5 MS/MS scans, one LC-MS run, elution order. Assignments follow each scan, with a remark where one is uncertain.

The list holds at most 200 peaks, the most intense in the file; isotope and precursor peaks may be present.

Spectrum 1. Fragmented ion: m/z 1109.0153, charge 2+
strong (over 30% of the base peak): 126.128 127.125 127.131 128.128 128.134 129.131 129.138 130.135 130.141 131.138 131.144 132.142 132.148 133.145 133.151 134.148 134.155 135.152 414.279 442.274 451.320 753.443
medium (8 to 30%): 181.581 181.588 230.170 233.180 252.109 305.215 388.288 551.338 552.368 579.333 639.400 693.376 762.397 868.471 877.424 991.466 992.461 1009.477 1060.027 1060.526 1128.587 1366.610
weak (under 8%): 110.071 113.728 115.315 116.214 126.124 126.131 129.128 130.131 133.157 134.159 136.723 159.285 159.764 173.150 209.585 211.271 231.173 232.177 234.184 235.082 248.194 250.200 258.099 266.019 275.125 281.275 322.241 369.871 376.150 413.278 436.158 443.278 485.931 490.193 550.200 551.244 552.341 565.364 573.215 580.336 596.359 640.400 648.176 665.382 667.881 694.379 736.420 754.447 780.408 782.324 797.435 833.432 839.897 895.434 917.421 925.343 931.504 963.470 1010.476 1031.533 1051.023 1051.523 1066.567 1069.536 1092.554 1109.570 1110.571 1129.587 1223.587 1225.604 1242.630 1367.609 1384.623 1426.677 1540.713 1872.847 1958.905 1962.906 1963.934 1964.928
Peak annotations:
reporter ion 131.14
reporter ion 132.14
reporter ion 127.13
reporter ion 126.13
reporter ion 131.14
reporter ion 128.13
reporter ion 133.15
reporter ion 134.16
b1 442.27
reporter ion 127.13
reporter ion 130.14
reporter ion 128.13
reporter ion 134.15
reporter ion 129.14
reporter ion 132.15
reporter ion 133.15
reporter ion 135.15
reporter ion 129.13
reporter ion 130.14
y1 451.32
a1 414.28
y4 753.44
b2 579.33
whole tag 305.22
y7 1128.59
b6-H3PO4 991.47
b3 693.38
b5-H3PO4 877.42
y2 552.37
a2 551.34
y3 639.40
parent-H3PO4++ 13C 1060.53
b4-H3PO4 762.40
HN internal 252.11
parent-H3PO4++ 1060.03
y5 868.47
b9-H3PO4 1366.61
b6-H3PO4 13C 992.46
y10-H3PO4 1426.68
y7 13C 1129.59
y8 1242.63
Imm-H 110.07
y4 13C 754.45
b1 13C 443.28
y6 1031.53
y4-NH3 736.42
b9-H3PO4 13C 1367.61
a2 13C 552.34
DNPY internal 490.19
y8-NH3 1225.60
b2 13C 580.34
y11-H3PO4 1540.71
b3 13C 694.38
reporter ion 129.13
y3 13C 640.40
PYD internal 376.15
a3 665.38
reporter ion 134.16
reporter ion 126.13
reporter ion 126.12
reporter ion 133.16
reporter ion 130.13
Proposed peptide: (+304.21)-HHNS(+79.97)DNPYDNSTK(+304.21)
Confidence: very high, 99%
Taxon: Plasmodium falciparum | Precursor neutral mass: 2216.016 Da

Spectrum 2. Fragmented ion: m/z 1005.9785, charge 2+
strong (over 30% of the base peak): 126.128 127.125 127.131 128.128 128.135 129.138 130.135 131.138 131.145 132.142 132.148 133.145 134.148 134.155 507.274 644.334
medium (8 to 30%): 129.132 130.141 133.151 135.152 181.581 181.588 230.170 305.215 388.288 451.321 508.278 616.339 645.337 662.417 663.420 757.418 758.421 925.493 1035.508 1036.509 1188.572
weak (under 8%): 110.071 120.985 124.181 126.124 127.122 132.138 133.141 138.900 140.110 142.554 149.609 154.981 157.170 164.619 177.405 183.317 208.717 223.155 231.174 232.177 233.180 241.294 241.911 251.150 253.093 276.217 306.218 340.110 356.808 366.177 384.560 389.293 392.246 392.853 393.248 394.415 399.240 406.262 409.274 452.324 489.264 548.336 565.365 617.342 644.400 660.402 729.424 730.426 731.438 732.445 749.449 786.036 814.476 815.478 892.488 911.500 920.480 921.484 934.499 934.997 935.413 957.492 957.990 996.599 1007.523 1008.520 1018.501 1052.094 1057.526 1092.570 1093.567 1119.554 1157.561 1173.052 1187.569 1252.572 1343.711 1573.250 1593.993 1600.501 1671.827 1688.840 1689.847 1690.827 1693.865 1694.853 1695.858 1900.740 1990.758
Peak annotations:
reporter ion 132.14
reporter ion 127.13
reporter ion 126.13
reporter ion 131.14
reporter ion 134.16
reporter ion 128.14
reporter ion 133.15
reporter ion 130.14
reporter ion 134.15
b2 507.27
reporter ion 131.15
reporter ion 132.15
reporter ion 128.13
b3 644.33
reporter ion 129.14
reporter ion 127.13
y3 662.42
reporter ion 135.15
reporter ion 130.14
reporter ion 133.15
y1 451.32
reporter ion 129.13
whole tag 305.22
b3 13C 645.34
b4 757.42
b6 13C 1036.51
b4 13C 758.42
b6 1035.51
y3 13C 663.42
a3 616.34
b2 13C 508.28
a4 729.42
a4 13C 730.43
a3 13C 617.34
y2 565.37
y4-H3PO4 731.44
b1 392.25
y1 13C 452.32
a5 892.49
reporter ion 132.14
b5 920.48
HI internal 251.15
DH internal 253.09
y4-H3PO4 13C 732.45
HI-CO internal 223.16
y2-NH3 548.34
whole tag 13C 306.22
DHI internal 366.18
reporter ion 126.12
reporter ion 127.12
b1 13C 393.25
b2-H2O 489.26
reporter ion 133.14
Imm-H 110.07
Proposed peptide: (+304.21)-SDHIYDM(+15.99)S(+79.97)PNK(+304.21)
Confidence: very high, 99%
Taxon: Plasmodium falciparum | Precursor neutral mass: 2009.942 Da

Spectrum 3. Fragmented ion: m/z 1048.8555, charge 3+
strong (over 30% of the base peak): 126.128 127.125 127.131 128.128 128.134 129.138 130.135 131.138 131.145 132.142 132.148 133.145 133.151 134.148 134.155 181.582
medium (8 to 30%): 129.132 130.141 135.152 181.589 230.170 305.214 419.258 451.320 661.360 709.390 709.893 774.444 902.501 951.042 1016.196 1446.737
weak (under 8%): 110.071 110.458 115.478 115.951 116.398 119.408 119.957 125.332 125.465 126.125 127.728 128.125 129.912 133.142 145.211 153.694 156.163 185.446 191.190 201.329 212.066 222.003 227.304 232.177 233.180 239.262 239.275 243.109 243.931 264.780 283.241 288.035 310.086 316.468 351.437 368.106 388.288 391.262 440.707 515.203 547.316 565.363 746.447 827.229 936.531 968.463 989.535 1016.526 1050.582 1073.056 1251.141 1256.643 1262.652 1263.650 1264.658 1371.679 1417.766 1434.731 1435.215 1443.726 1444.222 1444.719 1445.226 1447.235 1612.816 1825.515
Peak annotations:
reporter ion 127.13
reporter ion 132.14
reporter ion 131.14
reporter ion 134.16
reporter ion 133.15
reporter ion 130.14
reporter ion 128.13
reporter ion 126.13
reporter ion 131.15
reporter ion 128.13
reporter ion 132.15
reporter ion 134.15
reporter ion 129.14
reporter ion 133.15
reporter ion 127.13
reporter ion 129.13
reporter ion 135.15
b3 661.36
reporter ion 130.14
whole tag 305.21
y9++ 709.39
y1 451.32
b1 419.26
b4 774.44
y9++ 13C 709.89
b5 902.50
parent-H3PO4+++ 1016.20
y2 565.36
b2 547.32
y9 1417.77
b6 989.54
parent-H3PO4+++ 13C 1016.53
a4 746.45
y6 1050.58
a1 391.26
reporter ion 133.14
reporter ion 126.13
y5 936.53
reporter ion 128.13
y16-H3PO4++ 1073.06
Proposed peptide: (+304.21)-NQNIQSNEQSVT(+79.97)PNRNIEENK(+304.21)
Confidence: moderate, 65%
Runners-up: (+304.21)-NQNIQSNEQS(+79.97)VTPNRNIEENK(+304.21) - very low, 30%
Same sequence; the site is what is uncertain.
Taxon: Plasmodium falciparum | Precursor neutral mass: 3143.545 Da

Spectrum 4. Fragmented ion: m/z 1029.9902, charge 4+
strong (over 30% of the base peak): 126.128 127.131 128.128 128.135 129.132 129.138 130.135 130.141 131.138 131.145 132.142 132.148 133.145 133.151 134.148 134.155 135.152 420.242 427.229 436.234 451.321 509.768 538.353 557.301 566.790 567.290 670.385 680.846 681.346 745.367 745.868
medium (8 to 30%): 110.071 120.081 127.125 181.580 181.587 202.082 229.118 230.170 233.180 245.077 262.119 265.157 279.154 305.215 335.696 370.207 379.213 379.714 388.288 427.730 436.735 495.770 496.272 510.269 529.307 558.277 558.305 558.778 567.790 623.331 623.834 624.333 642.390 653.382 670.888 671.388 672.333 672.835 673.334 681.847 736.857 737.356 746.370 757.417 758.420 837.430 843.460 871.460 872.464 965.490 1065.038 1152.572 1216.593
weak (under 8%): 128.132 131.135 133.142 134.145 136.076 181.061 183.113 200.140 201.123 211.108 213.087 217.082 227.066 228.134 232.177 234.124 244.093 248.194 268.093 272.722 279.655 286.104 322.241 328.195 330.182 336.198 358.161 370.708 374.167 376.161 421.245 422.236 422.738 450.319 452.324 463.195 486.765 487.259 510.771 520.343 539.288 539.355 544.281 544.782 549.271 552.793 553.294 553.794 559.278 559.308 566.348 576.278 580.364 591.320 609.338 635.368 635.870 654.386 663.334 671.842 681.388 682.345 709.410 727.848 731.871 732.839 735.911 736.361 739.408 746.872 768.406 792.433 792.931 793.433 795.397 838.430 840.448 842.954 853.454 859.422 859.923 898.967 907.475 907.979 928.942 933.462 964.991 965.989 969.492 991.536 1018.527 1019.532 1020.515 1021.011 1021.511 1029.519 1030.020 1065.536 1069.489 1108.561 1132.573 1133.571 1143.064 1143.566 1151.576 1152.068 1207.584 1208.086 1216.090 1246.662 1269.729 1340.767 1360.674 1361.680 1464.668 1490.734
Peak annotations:
reporter ion 134.15
reporter ion 132.15
reporter ion 129.14
reporter ion 128.13
b2 557.30
reporter ion 131.14
reporter ion 133.15
b7++ 566.79
reporter ion 130.14
reporter ion 128.14
reporter ion 133.15
reporter ion 129.13
reporter ion 127.13
reporter ion 135.15
reporter ion 132.14
reporter ion 131.15
b7++ 13C 567.29
reporter ion 130.14
reporter ion 126.13
b3 670.39
b9++ 13C 681.35
reporter ion 134.16
b1 420.24
b10++ 745.37
b9++ 680.85
b5++ 436.23
b6++ 509.77
b5-H2O++ 427.23
y1 451.32
b10++ 13C 745.87
y2 538.35
reporter ion 127.13
b8++ 13C 623.83
b9-NH3++ 13C 672.84
b2 13C 558.31
b3 13C 671.39
b8++ 623.33
b9-NH3++ 672.33
b5++ 13C 436.74
b2++ 279.15
whole tag 305.22
b9++ 13C2 681.85
b4++ 379.21
b7++ 13C2 567.79
b10++ 13C2 746.37
b5-H2O++ 13C 427.73
b6++ 13C 510.27
b5 871.46
b4 757.42
y12-H3PO4++ 13C 965.49
a3 642.39
Imm-H 110.07
y5-H3PO4 837.43
NF internal 262.12
a2 529.31
DE internal 245.08
b5 13C 872.46
b4++ 13C 379.71
y16-H3PO4++ 13C2 1152.57
b10-NH3++ 13C 737.36
LD internal 229.12
b3++ 335.70
Imm-F 120.08
b8++ 13C2 624.33
y3 653.38
y17-H3PO4++ 13C 1216.59
b4 13C 758.42
a5 843.46
b10-NH3++ 736.86
b9-NH3++ 13C2 673.33
b7-NH3++ 13C 558.78
b7-NH3++ 558.28
b4-H2O++ 370.21
SN internal 202.08
b12++ 13C 859.92
b4-H2O 739.41
y12-H3PO4++ 964.99
b7 13C 1133.57
y3-H2O 635.37
y16-H3PO4++ 13C 1152.07
b10-H2O++ 736.36
b6 1018.53
y9-H3PO4++ 13C 792.93
y2 13C 539.36
b9 1360.67
b6++ 13C2 510.77
y6-H3PO4 1269.73
b4-H2O++ 13C 370.71
b12++ 859.42
b1 13C 421.25
y10-H3PO4++ 842.95
QD internal 244.09
LDE internal 358.16
b7 1132.57
y5-H3PO4 13C 838.43
y4 768.41
IS internal 201.12
y17-H3PO4++ 1216.09
y1 13C 452.32
NL internal 228.13
y2-H2O 520.34
b3++ 13C 336.20
y11-H3PO4++ 907.48
b7-NH3++ 13C2 559.28
y9-H3PO4++ 792.43
y16-H3PO4++ 1151.58
b2-H2O 539.29
y11-H3PO4++ 13C 907.98
ES internal 217.08
b6 13C 1019.53
b9 13C 1361.68
b5-H2O 853.45
reporter ion 134.15
b9-H2O++ 671.84
reporter ion 131.14
y12-H3PO4++ 13C2 965.99
NFN internal 376.16
b2++ 13C 279.66
y13-NH3++ 1069.49
y7-H3PO4 1340.77
IS-H2O internal 183.11
b10++ 13C3 746.87
NF-CO internal 234.12
reporter ion 133.14
y9-H3PO4++ 13C2 793.43
b2 13C2 559.31
DE-H2O internal 227.07
SNFN internal 463.20
NL-CO internal 200.14
SSAQ internal 374.17
y3 13C 654.39
b9++ 13C3 682.35
reporter ion 128.13
Proposed peptide: (+304.21)-DHISNFNLDEVESSAQDETNEAK(+304.21)S(+79.97)DDSK(+304.21)
Confidence: very high, 99%
Taxon: Plasmodium falciparum | Precursor neutral mass: 4115.932 Da

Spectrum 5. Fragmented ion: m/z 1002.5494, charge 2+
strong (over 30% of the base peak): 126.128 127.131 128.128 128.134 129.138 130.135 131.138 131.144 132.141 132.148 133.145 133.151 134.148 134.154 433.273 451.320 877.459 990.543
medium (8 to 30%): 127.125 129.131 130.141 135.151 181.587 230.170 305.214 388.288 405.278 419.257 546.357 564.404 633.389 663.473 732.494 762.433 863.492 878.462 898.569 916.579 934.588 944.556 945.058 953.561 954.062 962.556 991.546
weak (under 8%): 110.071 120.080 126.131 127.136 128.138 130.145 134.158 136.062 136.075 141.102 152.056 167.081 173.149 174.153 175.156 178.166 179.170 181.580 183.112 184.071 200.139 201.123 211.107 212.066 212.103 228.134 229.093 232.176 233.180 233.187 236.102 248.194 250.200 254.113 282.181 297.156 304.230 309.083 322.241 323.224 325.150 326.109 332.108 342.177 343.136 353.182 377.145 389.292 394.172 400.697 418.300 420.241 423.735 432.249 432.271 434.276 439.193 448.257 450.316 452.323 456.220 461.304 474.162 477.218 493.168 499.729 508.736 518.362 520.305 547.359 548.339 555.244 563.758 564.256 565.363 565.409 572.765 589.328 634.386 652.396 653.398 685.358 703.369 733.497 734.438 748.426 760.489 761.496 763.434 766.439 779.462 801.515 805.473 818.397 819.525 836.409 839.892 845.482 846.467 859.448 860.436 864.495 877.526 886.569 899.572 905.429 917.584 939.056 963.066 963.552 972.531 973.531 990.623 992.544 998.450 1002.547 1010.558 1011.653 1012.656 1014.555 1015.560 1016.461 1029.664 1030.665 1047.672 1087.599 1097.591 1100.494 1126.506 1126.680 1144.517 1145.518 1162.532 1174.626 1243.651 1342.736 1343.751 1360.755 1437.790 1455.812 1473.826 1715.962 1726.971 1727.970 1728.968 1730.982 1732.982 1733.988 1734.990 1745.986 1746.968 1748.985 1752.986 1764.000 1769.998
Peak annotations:
reporter ion 132.14
b5 877.46
reporter ion 127.13
y1 451.32
reporter ion 131.14
reporter ion 134.15
reporter ion 133.15
reporter ion 130.14
reporter ion 126.13
reporter ion 128.13
b1 433.27
reporter ion 131.14
b6 990.54
reporter ion 132.15
reporter ion 128.13
reporter ion 134.15
reporter ion 129.14
reporter ion 133.15
reporter ion 130.14
reporter ion 129.13
whole tag 305.21
reporter ion 127.13
reporter ion 135.15
y4-H3PO4 732.49
b5 13C 878.46
b2 546.36
y6-H3PO4 916.58
y2 564.40
b6 13C 991.55
parent-H3PO4++ 953.56
a1 405.28
b4 762.43
parent-H3PO4++ 13C 954.06
y3 663.47
b3 633.39
a2 518.36
y4-H3PO4 13C 733.50
y1 13C 452.32
b5-H2O 859.45
b7 1087.60
y7-H3PO4 1029.66
SED internal 332.11
b1 13C 434.28
y6-H3PO4 13C 917.58
y5-H3PO4 819.53
b9-H3PO4 1243.65
b5-NH3 860.44
reporter ion 127.14
b2 13C 547.36
y6 1014.56
b6-H2O 972.53
y7-H3PO4 13C 1030.67
y6 13C 1015.56
b11-H3PO4 1455.81
a4 734.44
reporter ion 128.14
reporter ion 134.16
y10-H3PO4 1360.76
b6 13C2 992.54
parent++ 1002.55
b6-H2O 13C 973.53
IS internal 201.12
b4 13C 763.43
IS-H2O internal 183.11
y2 13C 565.41
reporter ion 130.15
reporter ion 126.13
b8 1174.63
Proposed peptide: (+304.21)-QISEDIPSS(+79.97)VIK(+304.21)
Confidence: high, 90%
Runners-up: (+304.21)-QISEDIPS(+79.97)SVIK(+304.21) - very low, 5%
Same sequence; the site is what is uncertain.
Taxon: Plasmodium falciparum | Precursor neutral mass: 2003.084 Da

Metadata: Sampled organism(s): Plasmodium falciparum 3D7. Experimental condition: strain: 3D7; material: schizonts; treatment: compound 2 for 2 h then washout for 15 min; extract: phosphopeptides (SMOAC TiO2 and Fe-NTA), high pH reversed-phase fraction; tmt mix: PKG-GFP control, pkg T695A and pkg T695E lines (rapamycin treated), 3 biological x 2 technical replicates; fraction: 4. Enzymatic digestion was performed using trypsin. Instrument: Orbitrap Eclipse; fragmentation: HCD.